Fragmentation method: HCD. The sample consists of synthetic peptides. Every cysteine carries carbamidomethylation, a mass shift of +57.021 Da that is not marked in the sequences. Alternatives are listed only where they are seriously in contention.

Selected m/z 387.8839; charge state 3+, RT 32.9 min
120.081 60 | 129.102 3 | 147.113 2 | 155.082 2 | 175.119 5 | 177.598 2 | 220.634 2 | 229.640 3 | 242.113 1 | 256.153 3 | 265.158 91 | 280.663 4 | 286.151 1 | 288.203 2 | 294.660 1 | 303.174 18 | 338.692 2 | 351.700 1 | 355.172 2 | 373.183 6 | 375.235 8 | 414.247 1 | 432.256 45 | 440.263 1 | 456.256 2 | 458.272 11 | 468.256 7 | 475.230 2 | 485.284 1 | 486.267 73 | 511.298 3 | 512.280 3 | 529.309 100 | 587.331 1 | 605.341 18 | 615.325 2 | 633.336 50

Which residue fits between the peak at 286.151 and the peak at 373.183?
The gap comes to 87.032. The residue that fits is serine (S), residue mass 87.032.

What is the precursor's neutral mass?
It is 1160.630 Da, since (m/z − 1.00728) × 3 gives that value.

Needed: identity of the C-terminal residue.
Arginine (R).

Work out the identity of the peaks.
175.119 = y1, 288.203 = y2, 375.235 = y3, 432.256 = y4, 529.309 = y5, 265.158 = y5 2+, 338.692 = y6 2+, 286.151 = b2, 373.183 = b3, 486.267 = b4, 633.336 = b5, 414.247 = y4-H2O, 511.298 = y5-H2O, 512.280 = y5-NH3, 256.153 = y5-H2O 2+, 355.172 = b3-H2O, 468.256 = b4-H2O, 615.325 = b5-H2O, 458.272 = a4, 605.341 = a5, 155.082 = internal-PG, 242.113 = internal-PGS, 120.081 = immonium F

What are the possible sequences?
ERSLFPGSLR
How sure: confident, 99%

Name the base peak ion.
m/z: 529.309 | Ion: y5 | Description: the last 5 residues (PGSLR), charge 1+

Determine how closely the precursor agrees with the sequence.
-0.3 ppm, based on a calculated m/z of 387.8840.